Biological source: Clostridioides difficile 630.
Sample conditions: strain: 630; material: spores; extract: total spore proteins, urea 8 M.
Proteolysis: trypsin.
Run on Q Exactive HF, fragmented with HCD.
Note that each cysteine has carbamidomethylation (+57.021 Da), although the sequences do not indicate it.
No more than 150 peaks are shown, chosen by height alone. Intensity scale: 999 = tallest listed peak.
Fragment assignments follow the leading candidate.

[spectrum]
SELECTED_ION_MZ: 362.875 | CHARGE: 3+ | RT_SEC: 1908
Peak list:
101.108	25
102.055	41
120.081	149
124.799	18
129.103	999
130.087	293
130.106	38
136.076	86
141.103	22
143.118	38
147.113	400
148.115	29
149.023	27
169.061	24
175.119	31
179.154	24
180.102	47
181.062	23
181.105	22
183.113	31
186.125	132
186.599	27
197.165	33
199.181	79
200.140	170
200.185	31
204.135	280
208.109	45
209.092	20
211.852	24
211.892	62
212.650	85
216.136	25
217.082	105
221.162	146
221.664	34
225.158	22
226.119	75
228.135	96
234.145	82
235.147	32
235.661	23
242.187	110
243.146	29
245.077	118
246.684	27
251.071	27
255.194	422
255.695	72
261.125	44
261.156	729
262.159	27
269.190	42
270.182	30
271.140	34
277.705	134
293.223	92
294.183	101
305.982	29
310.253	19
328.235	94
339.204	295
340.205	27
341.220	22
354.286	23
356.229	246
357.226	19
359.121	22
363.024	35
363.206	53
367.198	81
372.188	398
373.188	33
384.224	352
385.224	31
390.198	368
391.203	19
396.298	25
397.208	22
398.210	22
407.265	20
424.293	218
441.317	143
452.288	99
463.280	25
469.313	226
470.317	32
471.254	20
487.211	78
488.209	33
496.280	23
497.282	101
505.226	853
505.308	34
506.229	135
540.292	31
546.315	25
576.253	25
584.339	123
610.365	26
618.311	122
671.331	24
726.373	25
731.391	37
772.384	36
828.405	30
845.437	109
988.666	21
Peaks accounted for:
101.108: imm K
102.055: imm E
129.103: y1-H2O
130.087: y1-NH3
130.106: y1-H2O M+1
147.113: y1
148.115: y1 M+1
186.125: y2-H2O
186.599: y4-H2O²⁺
200.140: int(NL-CO)
204.135: y2
217.082: int(DE-CO)
225.158: b2-NH3
228.135: int(NL)
242.187: b2
243.146: y3-H2O
245.077: int(DE)
261.156: y3
262.159: y3 M+1
328.235: a3
339.204: b3-NH3
340.205: b3-NH3 M+1
341.220: int(NLL)
356.229: b3
359.121: int(DEGG)
372.188: y4-H2O
373.188: y4-H2O M+1
390.198: y4
391.203: y4 M+1
441.317: a4
452.288: b4-NH3
469.313: b4
470.317: b4 M+1
487.211: y5-H2O
505.226: y5
506.229: y5 M+1
618.311: y6
731.391: y7
828.405: y8-NH3
845.437: y8
Proposed peptide: IKNLLDEGGK (high)
Chemical formula: C47H83N13O16 | Calculated mass: 1085.6081 Da | Explained intensity: 65% | Backbone bonds with an ion: 8 of 9 | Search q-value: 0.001 | From protein: Cellobiose-phosphate degrading protein (CD630_30880, Q184S6) | Residues: 75-84 | Organism: Clostridioides difficile | Observed mass: 1085.603 Da | Order taken from the database: I1-K2